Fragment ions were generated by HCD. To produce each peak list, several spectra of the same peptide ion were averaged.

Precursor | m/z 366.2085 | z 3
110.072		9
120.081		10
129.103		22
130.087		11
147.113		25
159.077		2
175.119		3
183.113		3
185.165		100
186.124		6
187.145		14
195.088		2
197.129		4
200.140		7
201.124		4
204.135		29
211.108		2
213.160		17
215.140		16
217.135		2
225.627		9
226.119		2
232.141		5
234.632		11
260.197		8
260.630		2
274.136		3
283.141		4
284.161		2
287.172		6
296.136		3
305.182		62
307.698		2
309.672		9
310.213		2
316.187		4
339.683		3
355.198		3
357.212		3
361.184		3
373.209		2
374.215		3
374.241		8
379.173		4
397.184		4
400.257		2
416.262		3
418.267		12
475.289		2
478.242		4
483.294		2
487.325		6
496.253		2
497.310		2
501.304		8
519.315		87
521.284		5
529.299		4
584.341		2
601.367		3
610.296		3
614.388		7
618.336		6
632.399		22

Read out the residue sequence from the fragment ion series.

Precursor m/z = 366.2085, charge = 3+, neutral mass = 1095.604 Da.

y ladder, starting at 19.018 for water plus a proton, read from the C-terminus:
y1 147.113: +128.095 = K
y2 260.197: +113.084 = L/I
y3 374.241: +114.044 = N
y4 487.325: +113.084 = L/I
y5 601.367: +114.042 = N
The gap from the last y ion to the whole peptide (MH+) is 495.24, which corresponds to a stretch of undetermined residues

Beginning at a proton (1.007), read the b ions from the N-terminus:
b2 159.077: +158.070 = a gap consistent with A + S, or G + T
b3 296.136: +137.059 = H
b4 397.184: +101.048 = T
b5 496.253: +99.069 = V
b6 610.296: +114.043 = N

Combined: {158.070}HTVNLNLK. These steps give only the mass of each gap. L stands for leucine or isoleucine, which have the same mass.

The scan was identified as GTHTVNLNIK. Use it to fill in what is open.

158.070 Da is GT, whose residues add up to 158.069.
Peptide mass: 1095.604 Da (calculated).

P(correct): 0.99
Assignments:
y1 +K 147.11
y2 +I 260.20
y3 +N 374.24
y4 +L 487.33
y5 +N 601.37
b2 +GT 159.08
b3 +H 296.14
b4 +T 397.18
b5 +V 496.25
b6 +N 610.30
y1-18 129.10
y1-17 130.09
y3-17 357.21
y5-17 584.34
b4-18 379.17
b5-18 478.24
imm. H 110.07